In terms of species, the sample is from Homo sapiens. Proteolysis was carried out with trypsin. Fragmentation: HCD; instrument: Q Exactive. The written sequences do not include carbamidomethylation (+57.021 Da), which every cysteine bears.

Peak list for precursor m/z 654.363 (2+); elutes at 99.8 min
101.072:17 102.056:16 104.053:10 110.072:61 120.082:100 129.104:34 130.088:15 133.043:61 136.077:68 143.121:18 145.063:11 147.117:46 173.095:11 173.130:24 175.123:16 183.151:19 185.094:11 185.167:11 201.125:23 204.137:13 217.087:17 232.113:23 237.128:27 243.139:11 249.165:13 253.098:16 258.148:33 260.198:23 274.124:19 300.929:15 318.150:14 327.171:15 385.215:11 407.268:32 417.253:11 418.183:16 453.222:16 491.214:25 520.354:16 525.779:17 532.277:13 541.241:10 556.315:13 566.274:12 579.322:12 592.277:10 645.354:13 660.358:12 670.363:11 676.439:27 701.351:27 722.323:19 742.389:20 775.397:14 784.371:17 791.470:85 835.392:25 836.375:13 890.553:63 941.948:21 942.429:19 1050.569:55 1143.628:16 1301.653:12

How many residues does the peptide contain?
12 residues long.

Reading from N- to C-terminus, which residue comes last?
It is lysine (K).

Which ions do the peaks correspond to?
Imm-F 120.082; y7+ 791.470; y8+ 890.553; Imm-C(cam) 133.043; y9+ 1050.569; y1-H2O+ 129.104; b3+ 258.148; y3+ 407.268; y6+ 676.439; y2+ 260.198; y9++ 525.779; y4+ 520.354; b4+ 418.183; y1-NH3+ 130.088; precursor-H2O++ 645.354; int GVIF 417.253; b2+ 145.063

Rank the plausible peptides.
SGLCVDGVIFLK
Conf.: high

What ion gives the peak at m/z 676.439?
That's y6+ at m/z 676.439, in other words the last 6 residues (GVIFLK), charge 1+.

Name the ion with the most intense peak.
m/z 120.082 is identified as Imm-F, representing the immonium ion of phenylalanine.

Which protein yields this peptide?
RNA-binding protein 12B (RBM12B, Q8IXT5), residues 176 to 187.